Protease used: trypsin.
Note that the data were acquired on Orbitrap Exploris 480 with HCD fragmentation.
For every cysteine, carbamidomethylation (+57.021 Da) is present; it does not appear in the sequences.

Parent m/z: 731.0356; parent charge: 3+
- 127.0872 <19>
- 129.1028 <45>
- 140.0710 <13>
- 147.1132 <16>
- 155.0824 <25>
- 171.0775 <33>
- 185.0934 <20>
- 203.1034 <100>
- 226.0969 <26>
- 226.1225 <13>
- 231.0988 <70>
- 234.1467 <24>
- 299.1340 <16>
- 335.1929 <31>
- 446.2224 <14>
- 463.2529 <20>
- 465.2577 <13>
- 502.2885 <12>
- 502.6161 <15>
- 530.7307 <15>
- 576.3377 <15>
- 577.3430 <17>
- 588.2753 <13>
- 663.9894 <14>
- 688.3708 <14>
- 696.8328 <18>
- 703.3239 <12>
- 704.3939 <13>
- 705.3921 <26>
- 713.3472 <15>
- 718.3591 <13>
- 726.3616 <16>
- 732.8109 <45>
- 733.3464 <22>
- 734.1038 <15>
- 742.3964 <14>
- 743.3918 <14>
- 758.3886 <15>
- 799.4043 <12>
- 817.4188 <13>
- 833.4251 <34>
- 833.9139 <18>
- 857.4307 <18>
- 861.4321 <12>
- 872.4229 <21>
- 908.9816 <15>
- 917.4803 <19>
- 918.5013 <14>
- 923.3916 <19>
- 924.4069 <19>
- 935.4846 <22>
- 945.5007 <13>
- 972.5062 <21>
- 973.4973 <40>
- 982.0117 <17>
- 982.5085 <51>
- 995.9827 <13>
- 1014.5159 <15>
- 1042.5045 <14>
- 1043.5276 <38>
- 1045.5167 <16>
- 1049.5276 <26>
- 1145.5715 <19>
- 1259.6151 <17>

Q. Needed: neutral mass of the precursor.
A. (m/z − 1.00728) × 3 = 2190.085 Da.

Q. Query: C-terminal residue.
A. K, lysine.

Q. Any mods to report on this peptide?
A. No, none.

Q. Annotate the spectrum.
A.
147.1132	y1
234.1467	y2
335.1929	y3
463.2529	y4
576.3377	y5
704.3939	y6
833.4251	y7
1045.5167	y18^2+
231.0988	b2
872.4229	b7
1042.5045	b9
129.1028	y1-H2O
446.2224	y4-NH3
972.5062	y17-NH3^2+
203.1034	a2

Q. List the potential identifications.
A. TEELNREVATNTEQLQTSK
Assignment confidence: 95%
Runners-up: none

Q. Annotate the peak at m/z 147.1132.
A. It is y1 at m/z 147.1132: the last residue (K), charge 1+.

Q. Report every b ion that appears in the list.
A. b2, b7 and b9.

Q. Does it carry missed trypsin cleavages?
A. 1 (after R6).